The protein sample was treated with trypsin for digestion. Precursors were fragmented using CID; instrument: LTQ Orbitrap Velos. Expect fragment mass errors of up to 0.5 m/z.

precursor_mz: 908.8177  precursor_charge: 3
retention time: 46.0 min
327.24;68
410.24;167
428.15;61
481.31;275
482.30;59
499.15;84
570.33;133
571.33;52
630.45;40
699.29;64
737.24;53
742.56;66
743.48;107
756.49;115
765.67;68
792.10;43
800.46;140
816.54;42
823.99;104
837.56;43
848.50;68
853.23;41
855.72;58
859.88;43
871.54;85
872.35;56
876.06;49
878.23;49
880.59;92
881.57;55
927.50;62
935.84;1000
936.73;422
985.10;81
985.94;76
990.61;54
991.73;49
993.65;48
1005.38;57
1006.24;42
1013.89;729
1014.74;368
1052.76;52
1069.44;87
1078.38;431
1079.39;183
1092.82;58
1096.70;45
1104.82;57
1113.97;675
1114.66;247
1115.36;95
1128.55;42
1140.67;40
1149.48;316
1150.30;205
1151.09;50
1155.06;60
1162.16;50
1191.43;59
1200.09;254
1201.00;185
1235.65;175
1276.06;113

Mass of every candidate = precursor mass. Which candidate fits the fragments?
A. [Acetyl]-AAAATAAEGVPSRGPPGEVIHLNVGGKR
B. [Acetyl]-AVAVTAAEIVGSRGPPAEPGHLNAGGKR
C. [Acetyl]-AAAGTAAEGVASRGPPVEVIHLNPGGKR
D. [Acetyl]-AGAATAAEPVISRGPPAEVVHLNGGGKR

The peptide is [Acetyl]-AAAATAAEGVPSRGPPGEVIHLNVGGKR (A). Matching b and y ions: 27 for A, 7 for B, 7 for C and 4 for D.

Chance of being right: 0.99
Assignments: 630.45 (y_6), 743.48 (y_7), 880.59 (y_8), 993.65 (y_9), 1092.82 (y_10), 765.67 (y_15(2+)), 935.84 (y_18(2+)), 985.10 (y_19(2+)), 1013.89 (y_20(2+)), 1078.38 (y_21(2+)), 1113.97 (y_22(2+)), 1149.48 (y_23(2+)), 1200.09 (y_24(2+)), 800.46 (y_24(3+)), 823.99 (y_25(3+)), 871.54 (y_27(3+)), 327.24 (b_4), 428.15 (b_5), 499.15 (b_6), 570.33 (b_7), 699.29 (b_8), 756.49 (b_9), 1276.06 (b_27(2+)), 410.24 (b_5-18), 481.31 (b_6-18), 837.56 (b_10-18), 1235.65 (y_25(2+) or b_14-17), 482.30 (b_6-18 13C), 571.33 (b_7 13C), 881.57 (y_8 13C)